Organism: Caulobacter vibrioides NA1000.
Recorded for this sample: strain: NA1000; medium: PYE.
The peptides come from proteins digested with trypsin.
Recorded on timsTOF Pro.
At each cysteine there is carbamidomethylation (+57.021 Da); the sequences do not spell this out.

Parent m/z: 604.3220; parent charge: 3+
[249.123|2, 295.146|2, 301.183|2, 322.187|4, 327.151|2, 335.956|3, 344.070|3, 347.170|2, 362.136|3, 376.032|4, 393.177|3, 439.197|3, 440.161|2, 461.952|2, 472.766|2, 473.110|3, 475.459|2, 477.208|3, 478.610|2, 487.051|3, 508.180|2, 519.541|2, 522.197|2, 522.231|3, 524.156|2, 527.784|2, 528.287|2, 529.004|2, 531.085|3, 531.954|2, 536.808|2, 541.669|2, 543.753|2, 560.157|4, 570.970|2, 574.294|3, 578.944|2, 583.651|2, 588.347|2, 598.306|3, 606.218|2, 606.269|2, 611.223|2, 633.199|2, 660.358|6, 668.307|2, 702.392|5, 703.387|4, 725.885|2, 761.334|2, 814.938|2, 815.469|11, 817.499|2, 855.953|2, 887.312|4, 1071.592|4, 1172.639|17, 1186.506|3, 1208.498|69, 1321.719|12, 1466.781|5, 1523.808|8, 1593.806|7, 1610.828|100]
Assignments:
- 588.35: y5
- 702.39: y6 +N
- 815.47: y7 +L
- 1071.59: y9 +QQ
- 1172.64: y10 +T
- 660.36: y11++ +F
- 1466.78: y12 +F
- 1523.81: y13 +G
- 1610.83: y14 +S
- 527.78: y9-NH3++
- 1593.81: y14-NH3
- 249.12: internal-FT
- 295.15: internal-FF
- 439.20: internal-SGFF
- 528.29: y9-NH3++ M+1
Interpretation: TVSGFFTQQLNGLKDR
Estimated confidence: 99%
Other possibilities: none
Formula: C80H127N23O25 | Intensity explained: 47% | Protein match: Acetylornithine aminotransferase 2 (argD2, Q9A652) | Location: 312-327 | Taxon: Caulobacter vibrioides | Neutral mass: 1809.944 Da